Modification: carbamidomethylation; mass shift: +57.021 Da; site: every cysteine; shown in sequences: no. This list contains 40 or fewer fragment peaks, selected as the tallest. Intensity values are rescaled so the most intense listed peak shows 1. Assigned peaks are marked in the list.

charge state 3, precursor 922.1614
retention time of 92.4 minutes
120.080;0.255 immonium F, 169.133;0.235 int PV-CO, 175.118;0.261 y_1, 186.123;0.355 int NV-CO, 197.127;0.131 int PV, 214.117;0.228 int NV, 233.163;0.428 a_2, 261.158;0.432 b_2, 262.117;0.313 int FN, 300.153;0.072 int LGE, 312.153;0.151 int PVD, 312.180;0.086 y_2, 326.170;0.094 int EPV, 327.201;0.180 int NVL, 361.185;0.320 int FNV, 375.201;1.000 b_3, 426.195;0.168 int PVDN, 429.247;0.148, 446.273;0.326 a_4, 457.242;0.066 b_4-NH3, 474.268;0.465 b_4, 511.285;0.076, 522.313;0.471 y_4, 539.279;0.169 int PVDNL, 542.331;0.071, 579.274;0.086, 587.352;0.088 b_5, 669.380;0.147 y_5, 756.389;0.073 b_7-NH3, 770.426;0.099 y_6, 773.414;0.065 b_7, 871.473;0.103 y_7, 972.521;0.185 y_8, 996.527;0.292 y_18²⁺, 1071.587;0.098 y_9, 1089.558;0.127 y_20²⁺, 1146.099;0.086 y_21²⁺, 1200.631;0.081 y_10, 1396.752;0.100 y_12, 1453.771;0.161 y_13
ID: IFNVLGEPVDNLGPVEVTTTFPIHR
Confidence: 99%
Modifications: none
Chemical formula: C127H198N32O37
Theoretical neutral mass: 2763.4596 Da
Intensity explained: 95%
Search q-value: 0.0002
Source protein: ATP synthase subunit beta, chloroplastic (atpB, P06284)
Location: 108-132
Taxon: Marchantia polymorpha
Order not shown by the fragments: I1-F2, G6-E7, P8-L12, P14-V15, P22-I23

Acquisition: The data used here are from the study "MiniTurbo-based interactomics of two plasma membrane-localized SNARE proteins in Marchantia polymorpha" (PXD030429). Source organism: Marchantia polymorpha. Streptavidin or Myc-Trap pulldown, on-bead trypsin digestion, stage-tip desalting; nanoLC C18 (EASY-nLC) coupled to Q Exactive (Plus), DDA Top10/Top15 HCD. The digesting enzyme was trypsin. Mass spectrometer Q Exactive, fragmentation HCD.